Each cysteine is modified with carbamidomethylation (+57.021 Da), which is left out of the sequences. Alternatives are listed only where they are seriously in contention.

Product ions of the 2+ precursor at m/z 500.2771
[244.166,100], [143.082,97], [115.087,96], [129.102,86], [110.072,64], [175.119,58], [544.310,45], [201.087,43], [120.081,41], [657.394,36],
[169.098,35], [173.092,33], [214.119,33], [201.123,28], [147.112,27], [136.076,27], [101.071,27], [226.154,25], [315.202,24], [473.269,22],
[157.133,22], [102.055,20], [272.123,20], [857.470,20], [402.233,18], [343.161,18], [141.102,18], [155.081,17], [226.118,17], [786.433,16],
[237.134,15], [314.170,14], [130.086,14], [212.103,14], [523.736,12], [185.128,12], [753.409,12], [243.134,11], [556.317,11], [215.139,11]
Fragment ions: y1 +K at 147.112 | y2 +P at 244.166 | y3 +A at 315.202 | y4 +S at 402.233 | y5 +A at 473.269 | y6 +A at 544.310 | y7 +L at 657.394 | y8 +E at 786.433 | y9 +A at 857.470 | b2 +AA at 143.082 | b3 +A at 214.119 | b4 +E at 343.161 | y1-H2O at 129.102 | y1-NH3 at 130.086 | y2-H2O at 226.154 | a2 at 115.087 | internal AP-CO at 141.102 | internal LA-CO at 157.133 | internal AP at 169.098 | internal AE-CO at 173.092 | internal LA at 185.128 | internal AE at 201.087 | internal EL-CO at 215.139 | internal EL at 243.134 | internal AAE at 272.123 | internal AEL at 314.170 | imm E at 102.055
Possible identities: {"AAAELAASAPK": "99%"}
Modified residues: none
Chemical formula: C43H74N12O15
Theoretical neutral mass: 998.5397 Da
Explained intensity: 73%
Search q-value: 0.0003
Stretches of unproven order: none

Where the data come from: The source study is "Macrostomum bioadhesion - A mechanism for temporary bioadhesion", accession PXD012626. In terms of species, the sample is from Macrostomum lignano. Peptides were produced with trypsin as the protease. Note that the data were acquired on Q Exactive with HCD fragmentation.